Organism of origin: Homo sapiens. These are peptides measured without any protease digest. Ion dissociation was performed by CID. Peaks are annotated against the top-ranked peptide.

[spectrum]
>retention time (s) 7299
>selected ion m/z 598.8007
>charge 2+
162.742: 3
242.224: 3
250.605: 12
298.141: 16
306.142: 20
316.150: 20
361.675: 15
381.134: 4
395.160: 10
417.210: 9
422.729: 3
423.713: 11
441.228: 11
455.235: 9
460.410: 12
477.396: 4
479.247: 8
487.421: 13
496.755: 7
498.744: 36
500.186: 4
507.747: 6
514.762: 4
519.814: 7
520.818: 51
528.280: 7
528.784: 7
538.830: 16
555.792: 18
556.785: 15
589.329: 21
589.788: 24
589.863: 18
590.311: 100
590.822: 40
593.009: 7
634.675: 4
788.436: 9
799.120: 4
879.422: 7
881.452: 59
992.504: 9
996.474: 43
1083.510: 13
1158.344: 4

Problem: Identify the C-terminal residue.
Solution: Tryptophan, W.

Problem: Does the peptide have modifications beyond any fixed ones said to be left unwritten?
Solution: No modification to report.

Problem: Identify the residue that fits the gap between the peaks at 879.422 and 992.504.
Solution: The interval measures 113.082 and matches leucine or isoleucine (L/I), residue mass 113.084.

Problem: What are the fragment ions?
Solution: {"298.141": "b(3)-H2O", "316.150": "b(3)", "441.228": "y(7)++", "455.235": "y(3)", "496.755": "b(9)++", "498.744": "y(8)++", "589.788": "precursor-H2O++", "879.422": "b(8)", "881.452": "y(7)", "992.504": "b(9)", "996.474": "y(8)", "1083.510": "y(9)"}

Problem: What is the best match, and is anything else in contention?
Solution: ISDPDTLHIW
Assignment confidence: high
Close rivals: none in contention

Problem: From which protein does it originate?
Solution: Plexin-D1 (PLXND1, Q9Y4D7), residues 1753 to 1762.

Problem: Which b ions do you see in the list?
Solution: b3, b8 and b9.

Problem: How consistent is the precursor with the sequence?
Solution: Computed m/z 598.8009, giving -0.4 ppm error.

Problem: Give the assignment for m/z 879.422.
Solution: The peak at m/z 879.422 is the ion b(8), which here means the first 8 residues (ISDPDTLH), charge 1+.